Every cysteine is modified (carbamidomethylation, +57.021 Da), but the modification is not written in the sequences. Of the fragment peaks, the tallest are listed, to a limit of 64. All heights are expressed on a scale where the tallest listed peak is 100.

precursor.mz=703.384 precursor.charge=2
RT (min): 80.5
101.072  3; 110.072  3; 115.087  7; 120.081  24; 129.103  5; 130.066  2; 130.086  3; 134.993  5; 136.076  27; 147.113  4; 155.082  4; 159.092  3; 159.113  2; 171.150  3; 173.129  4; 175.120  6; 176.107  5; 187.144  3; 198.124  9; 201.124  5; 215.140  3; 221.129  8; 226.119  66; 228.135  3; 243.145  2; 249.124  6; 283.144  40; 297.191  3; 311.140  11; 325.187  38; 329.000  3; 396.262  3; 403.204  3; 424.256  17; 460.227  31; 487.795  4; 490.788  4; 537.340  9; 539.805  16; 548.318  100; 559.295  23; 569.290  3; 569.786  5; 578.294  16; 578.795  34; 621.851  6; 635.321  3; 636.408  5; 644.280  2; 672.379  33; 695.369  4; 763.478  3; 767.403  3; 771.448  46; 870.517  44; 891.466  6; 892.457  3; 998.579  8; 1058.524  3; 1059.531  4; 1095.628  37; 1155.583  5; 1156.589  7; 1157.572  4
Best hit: YFPQVVLVGNNR - almost certain
PTMs: none; Chemical formula: C65H100N18O17; Theoretical neutral mass: 1404.7514 Da; Share of listed intensity explained: 76%; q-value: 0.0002; From protein: Lam-3 (WBGene00109058, A0A2A6BM23); Protein positions: 1016-1027; Organism: Pristionchus pacificus; Precursor neutral mass: 1404.753 Da
Assignments:
| m/z | ion |
|---|---|
| 101.07 | imm Q |
| 120.08 | imm F |
| 136.08 | imm Y |
| 175.12 | y1 |
| 198.12 | internal-PQ-CO |
| 226.12 | internal-PQ |
| 228.14 | internal-QV |
| 283.14 | a2 |
| 311.14 | b2 |
| 325.19 | internal-PQV |
| 403.20 | y3 |
| 424.26 | internal-PQVV |
| 460.23 | y4 |
| 537.34 | internal-PQVVL |
| 539.81 | y10-NH3²⁺ |
| 548.32 | y10²⁺ |
| 559.30 | y5 |
| 621.85 | y11²⁺ |
| 635.32 | b5 |
| 636.41 | internal-PQVVLV |
| 672.38 | y6 |
| 771.45 | y7 |
| 870.52 | y8 |
| 998.58 | y9 |
| 1095.63 | y10 |

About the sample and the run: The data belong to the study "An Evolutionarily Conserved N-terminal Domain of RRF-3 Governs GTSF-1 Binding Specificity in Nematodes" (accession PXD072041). The study covers Caenorhabditis briggsae and Pristionchus pacificus. The study tests whether the nematode GTSF-1 binds the RNA-dependent RNA polymerase RRF-3, rather than PIWI, across nematode species, and maps the binding domain. Immunoprecipitation with mass spectrometry of GTSF-1 from gravid adult lysates of C. briggsae and P. pacificus was compared with rabbit IgG control pull-downs or gtsf-1 deletion animals, with 4 biological replicates. Experimental condition: material: whole animals (gravid adults); genotype: wild type; treatment: IgG control (rabbit IgG); time: adult; extract: immunoprecipitation. Proteins were proteolysed with trypsin. Precursors were fragmented using HCD; instrument: Q Exactive Plus.